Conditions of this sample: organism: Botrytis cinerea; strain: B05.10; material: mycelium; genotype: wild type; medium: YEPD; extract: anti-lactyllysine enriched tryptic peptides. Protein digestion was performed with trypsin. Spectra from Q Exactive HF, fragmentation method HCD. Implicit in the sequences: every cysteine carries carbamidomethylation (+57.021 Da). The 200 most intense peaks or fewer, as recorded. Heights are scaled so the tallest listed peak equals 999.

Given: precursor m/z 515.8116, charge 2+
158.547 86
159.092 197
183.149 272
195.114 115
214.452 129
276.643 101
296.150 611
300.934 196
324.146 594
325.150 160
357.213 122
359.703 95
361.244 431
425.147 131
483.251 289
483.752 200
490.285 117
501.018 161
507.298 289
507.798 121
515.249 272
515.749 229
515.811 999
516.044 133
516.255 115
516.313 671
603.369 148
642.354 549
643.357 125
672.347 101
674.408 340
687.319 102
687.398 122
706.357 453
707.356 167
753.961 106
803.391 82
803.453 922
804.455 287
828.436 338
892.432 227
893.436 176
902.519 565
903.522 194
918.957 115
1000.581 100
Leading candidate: KVEALEK[hydroxyisobutyryl]K
Est. probability: 60%
Runners-up: KVEALEKK[hydroxyisobutyryl], probability 30%
Precursor neutral mass: 1029.609 Da
Fragment ions for the leading candidate: b3 at 357.213, y2 at 361.244, y3 at 490.285, parent-NH3++ at 507.298, parent-NH3++ isotope at 507.798, parent++ at 515.811, parent++ isotope at 516.313, y4 at 603.369, y5 at 674.408, y6 at 803.453, y6 isotope at 804.455, y7 at 902.519, y7 isotope at 903.522